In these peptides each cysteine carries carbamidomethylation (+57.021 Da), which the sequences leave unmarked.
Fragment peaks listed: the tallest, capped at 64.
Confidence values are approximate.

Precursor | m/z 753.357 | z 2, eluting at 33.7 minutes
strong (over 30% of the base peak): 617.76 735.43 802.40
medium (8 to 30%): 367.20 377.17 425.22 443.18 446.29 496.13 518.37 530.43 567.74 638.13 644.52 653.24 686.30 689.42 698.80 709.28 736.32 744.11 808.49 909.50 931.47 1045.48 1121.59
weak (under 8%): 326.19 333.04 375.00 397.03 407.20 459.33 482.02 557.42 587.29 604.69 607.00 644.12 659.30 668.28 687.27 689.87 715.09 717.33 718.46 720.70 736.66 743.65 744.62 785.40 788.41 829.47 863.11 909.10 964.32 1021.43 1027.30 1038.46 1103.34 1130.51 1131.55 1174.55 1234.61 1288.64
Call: EAAPVETSM[Oxidation]QVEAK, probability 99%
Mods: oxidation on M9
Chemical formula: C62H104N16O25S
Theoretical neutral mass: 1504.7079 Da
Intensity explained: 18%
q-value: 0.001
Taxon: Prymnesium parvum
Neutral mass: 1504.699 Da
Marked peaks: 446.29 y4 | 557.42 y5-17 | 617.76 y11(2+) | 644.52 y12-18(2+) | 653.24 y12(2+) | 785.40 b8 | 808.49 y7 | 909.50 y8 | 1021.43 y9-17 | 1038.46 y9 | 1234.61 y11

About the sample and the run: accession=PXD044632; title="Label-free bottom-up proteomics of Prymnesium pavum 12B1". The sample originates from Prymnesium parvum. Recorded for this sample: strain: 12B1; material: lyophilized cell pellet; extract: tryptic peptides (urea/SDS lysate). The sample was digested using trypsin. Spectra were acquired by CID fragmentation; the instrument was Orbitrap Fusion. Fragments were measured at unit resolution, so match them within 0.5 m/z.